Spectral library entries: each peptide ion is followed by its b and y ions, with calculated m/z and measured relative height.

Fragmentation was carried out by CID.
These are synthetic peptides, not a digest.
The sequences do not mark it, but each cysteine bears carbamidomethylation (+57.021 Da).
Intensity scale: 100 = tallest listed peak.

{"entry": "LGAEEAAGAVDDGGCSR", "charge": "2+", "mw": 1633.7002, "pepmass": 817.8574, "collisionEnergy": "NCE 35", "msms": [[242.150, 1, "b3"], [262.151, 1, "y2"], [371.193, 4, "b4"], [422.182, 3, "y3"], [468.696, 1, "y9^2"], [479.203, 3, "y4"], [497.206, 1, "y10^2"], [500.235, 5, "b5"], [532.725, 1, "y11^2"], [536.225, 20, "y5"], [568.243, 1, "y12^2"], [571.272, 9, "b6"], [642.309, 23, "b7"], [651.252, 19, "y6"], [697.286, 2, "y14^2"], [699.331, 8, "b8"], [732.805, 2, "y15^2"], [761.315, 1, "y16^2"], [766.278, 60, "y7"], [770.368, 28, "b9"], [865.347, 59, "y8"], [869.436, 25, "b10"], [936.384, 26, "y9"], [984.463, 11, "b11"], [993.405, 100, "y10"], [1064.443, 48, "y11"], [1099.490, 13, "b12"], [1135.480, 28, "y12"], [1156.512, 2, "b13"], [1213.533, 2, "b14"], [1264.522, 11, "y13"], [1373.564, 2, "b15"], [1393.565, 1, "y14"], [1460.596, 2, "b16"], [1464.602, 1, "y15"], [1521.623, 1, "y16"]]}

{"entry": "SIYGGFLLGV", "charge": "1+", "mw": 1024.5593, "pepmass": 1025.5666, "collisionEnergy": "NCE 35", "msms": [[288.192, 1, "y3"], [364.187, 1, "b3"], [401.276, 2, "y4"], [421.208, 1, "b4"], [478.230, 1, "b5"], [548.344, 4, "y5"], [605.366, 4, "y6"], [625.298, 13, "b6"], [662.387, 9, "y7"], [738.382, 47, "b7"], [825.451, 51, "y8"], [851.466, 100, "b8"], [908.488, 48, "b9"]]}

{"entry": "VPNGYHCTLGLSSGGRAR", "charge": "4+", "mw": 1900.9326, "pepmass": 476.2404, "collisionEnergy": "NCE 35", "msms": [[175.119, 1, "y1"], [197.128, 2, "b2"], [201.782, 1, "y6^3"], [230.143, 1, "y4^2"], [246.156, 1, "y2"], [268.488, 1, "y8^3"], [302.170, 1, "y6^2"], [311.171, 1, "b3"], [325.189, 1, "y10^3"], [334.661, 3, "b6^2"], [345.686, 3, "y7^2"], [368.193, 1, "b4"], [402.228, 2, "y8^2"], [402.257, 2, "y3"], [412.216, 7, "y12^3"], [414.677, 2, "b7^2"], [430.738, 17, "y9^2"], [459.279, 3, "y4"], [465.200, 7, "b8^2"], [487.281, 8, "y10^2"], [512.256, 1, "y14^3"], [516.300, 1, "y5"], [521.742, 1, "b9^2"], [531.256, 8, "b5"], [531.263, 8, "y15^3"], [537.804, 7, "y11^2"], [550.253, 1, "b10^2"], [552.935, 1, "b16^3"], [569.278, 11, "y16^3"], [601.629, 100, "y17^3"], [617.820, 6, "y12^2"], [650.311, 1, "b12^2"], [668.315, 3, "b6"], [686.349, 3, "y13^2"], [690.364, 1, "y7"], [722.338, 1, "b14^2"], [767.881, 1, "y14^2"], [796.392, 2, "y15^2"], [803.448, 1, "y8"], [828.346, 1, "b7"], [853.413, 1, "y16^2"], [864.418, 1, "b17^2"], [929.393, 1, "b8"], [1042.477, 1, "b9"], [1099.499, 1, "b10"]]}

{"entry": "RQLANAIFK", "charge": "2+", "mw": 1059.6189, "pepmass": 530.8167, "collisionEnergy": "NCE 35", "msms": [[235.148, 1, "b4^2"], [285.167, 1, "b2"], [292.169, 1, "b5^2"], [294.181, 40, "y2"], [296.676, 1, "y5^2"], [327.688, 9, "b6^2"], [332.195, 1, "y6^2"], [384.230, 1, "b7^2"], [398.251, 1, "b3"], [407.265, 4, "y3"], [452.766, 1, "y8^2"], [457.764, 1, "b8^2"], [469.288, 3, "b4"], [478.302, 3, "y4"], [583.331, 8, "b5"], [592.345, 2, "y5"], [654.368, 32, "b6"], [663.382, 1, "y6"], [767.452, 100, "b7"], [776.466, 2, "y7"], [904.525, 4, "y8"], [914.521, 34, "b8"]]}

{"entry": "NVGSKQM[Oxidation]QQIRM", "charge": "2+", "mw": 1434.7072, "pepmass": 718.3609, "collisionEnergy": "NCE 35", "msms": [[214.119, 2, "b2"], [271.140, 1, "b3"], [306.159, 17, "y2"], [358.172, 6, "b4"], [381.184, 1, "b7^2"], [419.243, 10, "y3"], [445.213, 1, "b8^2"], [475.731, 1, "y7^2"], [486.267, 5, "b5"], [509.243, 3, "b9^2"], [539.778, 10, "y8^2"], [547.302, 14, "y4"], [583.294, 13, "y9^2"], [611.805, 100, "y10^2"], [614.326, 10, "b6"], [643.835, 39, "b11^2"], [661.339, 26, "y11^2"], [675.361, 17, "y5"], [761.361, 6, "b7"], [822.396, 20, "y6"], [889.420, 5, "b8"], [950.455, 46, "y7"], [1017.478, 5, "b9"], [1078.550, 9, "y8"], [1130.562, 10, "b10"], [1165.582, 4, "y9"], [1222.603, 21, "y10"], [1286.663, 1, "b11"], [1321.672, 1, "y11"]]}

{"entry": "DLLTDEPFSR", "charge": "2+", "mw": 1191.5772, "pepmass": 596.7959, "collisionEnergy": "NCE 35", "msms": [[175.119, 1, "y1"], [229.118, 27, "b2"], [262.151, 2, "y2"], [318.161, 1, "y5^2"], [342.202, 29, "b3"], [375.674, 1, "y6^2"], [409.219, 1, "y3"], [426.198, 1, "y7^2"], [443.250, 23, "b4"], [482.740, 40, "y8^2"], [506.272, 35, "y4"], [539.282, 2, "y9^2"], [558.277, 9, "b5"], [635.315, 21, "y5"], [687.320, 22, "b6"], [750.342, 45, "y6"], [784.372, 1, "b7"], [851.389, 100, "y7"], [931.441, 2, "b8"], [964.473, 30, "y8"], [1018.473, 2, "b9"]]}

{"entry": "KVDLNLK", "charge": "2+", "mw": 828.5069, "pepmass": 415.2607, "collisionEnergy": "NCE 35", "msms": [[147.113, 7, "y1"], [228.171, 5, "b2"], [244.166, 1, "y4^2"], [260.197, 3, "y2"], [285.666, 1, "b5^2"], [343.198, 11, "b3"], [351.213, 1, "y6^2"], [374.240, 3, "y3"], [456.282, 3, "b4"], [487.324, 23, "y4"], [570.325, 2, "b5"], [602.351, 79, "y5"], [683.409, 13, "b6"], [701.419, 100, "y6"]]}

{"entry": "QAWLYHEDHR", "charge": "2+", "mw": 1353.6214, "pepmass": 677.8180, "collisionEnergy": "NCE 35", "msms": [[200.103, 1, "b2"], [312.178, 100, "y2"], [347.157, 2, "y5^2"], [386.182, 9, "b3"], [400.198, 3, "b6^2"], [427.205, 5, "y3"], [428.688, 4, "y6^2"], [464.719, 4, "b7^2"], [485.230, 1, "y7^2"], [499.266, 5, "b4"], [522.233, 2, "b8^2"], [556.247, 8, "y4"], [578.270, 14, "y8^2"], [590.762, 2, "b9^2"], [613.789, 10, "y9^2"], [662.330, 8, "b5"], [693.306, 23, "y5"], [799.389, 6, "b6"], [856.370, 24, "y6"], [928.431, 4, "b7"], [969.454, 13, "y7"], [1043.458, 63, "b8"], [1155.533, 7, "y8"], [1180.517, 5, "b9"], [1226.570, 2, "y9"]]}

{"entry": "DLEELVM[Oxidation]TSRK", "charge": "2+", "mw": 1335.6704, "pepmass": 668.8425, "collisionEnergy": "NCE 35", "msms": [[229.118, 16, "b2"], [303.214, 6, "y2"], [319.668, 1, "y5^2"], [358.161, 18, "b3"], [390.246, 14, "y3"], [425.744, 8, "y7^2"], [487.203, 44, "b4"], [490.266, 27, "y8^2"], [491.294, 47, "y4"], [554.787, 63, "y9^2"], [595.790, 2, "b10^2"], [600.288, 44, "b5"], [611.329, 100, "y10^2"], [638.329, 91, "y5"], [699.356, 19, "b6"], [737.397, 88, "y6"], [846.391, 7, "b7"], [850.482, 52, "y7"], [947.439, 3, "b8"], [979.524, 36, "y8"], [1034.471, 1, "b9"], [1108.567, 16, "y9"], [1190.572, 17, "b10"]]}

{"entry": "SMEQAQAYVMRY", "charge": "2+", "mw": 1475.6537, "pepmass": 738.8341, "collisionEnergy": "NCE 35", "msms": [[219.080, 2, "b2"], [338.182, 24, "y2"], [348.122, 6, "b3"], [465.729, 1, "y7^2"], [469.223, 52, "y3"], [476.181, 7, "b4"], [501.247, 1, "y8^2"], [547.218, 17, "b5"], [565.277, 3, "y9^2"], [568.291, 64, "y4"], [629.798, 15, "y10^2"], [648.297, 100, "b11^2"], [675.277, 13, "b6"], [695.318, 1, "y11^2"], [731.354, 39, "y5"], [746.314, 7, "b7"], [802.392, 44, "y6"], [909.377, 26, "b8"], [930.450, 39, "y7"], [1001.487, 25, "y8"], [1008.445, 25, "b9"], [1129.546, 11, "y9"], [1139.486, 14, "b10"], [1258.589, 6, "y10"], [1295.587, 1, "b11"]]}

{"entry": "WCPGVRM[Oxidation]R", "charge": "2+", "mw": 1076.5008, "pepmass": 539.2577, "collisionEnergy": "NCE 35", "msms": [[175.119, 24, "y1"], [289.166, 1, "y4^2"], [322.154, 17, "y2"], [347.117, 63, "b2"], [366.203, 100, "y6^2"], [378.684, 3, "b6^2"], [444.170, 8, "b3"], [446.218, 10, "y7^2"], [452.202, 7, "b7^2"], [478.255, 12, "y3"], [501.191, 17, "b4"], [577.324, 3, "y4"], [600.260, 5, "b5"], [634.345, 18, "y5"], [731.398, 72, "y6"], [756.361, 11, "b6"], [891.429, 4, "y7"], [903.396, 36, "b7"]]}

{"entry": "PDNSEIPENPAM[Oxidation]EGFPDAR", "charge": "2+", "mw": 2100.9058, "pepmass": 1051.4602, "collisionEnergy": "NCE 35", "msms": [[327.130, 2, "b3"], [361.183, 1, "y3"], [414.162, 1, "b4"], [458.236, 5, "y4"], [505.224, 1, "y9^2"], [543.205, 7, "b5"], [605.304, 1, "y5"], [656.289, 17, "b6"], [662.326, 5, "y6"], [723.820, 1, "y13^2"], [753.341, 1, "b7"], [780.362, 1, "y14^2"], [791.368, 3, "y7"], [882.384, 3, "b8"], [888.399, 1, "y16^2"], [938.404, 3, "y8"], [945.420, 1, "y17^2"], [996.427, 5, "b9"], [1002.934, 1, "y18^2"], [1009.441, 1, "y9"], [1093.480, 1, "b10"], [1106.494, 16, "y10"], [1164.517, 1, "b11"], [1220.536, 7, "y11"], [1311.552, 2, "b12"], [1349.579, 1, "y12"], [1440.595, 2, "b13"], [1446.632, 100, "y13"], [1497.616, 1, "b14"], [1559.716, 6, "y14"], [1644.685, 6, "b15"], [1688.758, 1, "y15"], [1741.737, 1, "b16"], [1775.791, 1, "y16"], [1856.764, 5, "b17"], [1889.833, 1, "y17"], [1927.801, 1, "b18"]]}

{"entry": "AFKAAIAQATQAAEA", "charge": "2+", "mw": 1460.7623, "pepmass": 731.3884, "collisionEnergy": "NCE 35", "msms": [[219.098, 1, "y2"], [219.113, 1, "b2"], [290.135, 3, "y3"], [337.205, 1, "b7^2"], [347.208, 2, "b3"], [361.172, 4, "y4"], [401.235, 1, "b8^2"], [418.245, 4, "b4"], [487.277, 2, "b10^2"], [489.230, 4, "y5"], [489.282, 4, "b5"], [551.306, 6, "b11^2"], [586.825, 26, "b12^2"], [590.278, 2, "y6"], [602.366, 27, "b6"], [622.336, 14, "y13^2"], [622.343, 14, "b13^2"], [661.315, 11, "y7"], [673.403, 19, "b7"], [686.865, 100, "b14^2"], [695.870, 18, "y14^2"], [789.374, 2, "y8"], [801.462, 18, "b8"], [860.411, 18, "y9"], [872.499, 3, "b9"], [973.495, 7, "y10"], [973.547, 7, "b10"], [1044.532, 4, "y11"], [1101.605, 13, "b11"], [1115.569, 5, "y12"], [1172.642, 23, "b12"], [1243.664, 4, "y13"], [1243.679, 4, "b13"], [1390.733, 1, "y14"]]}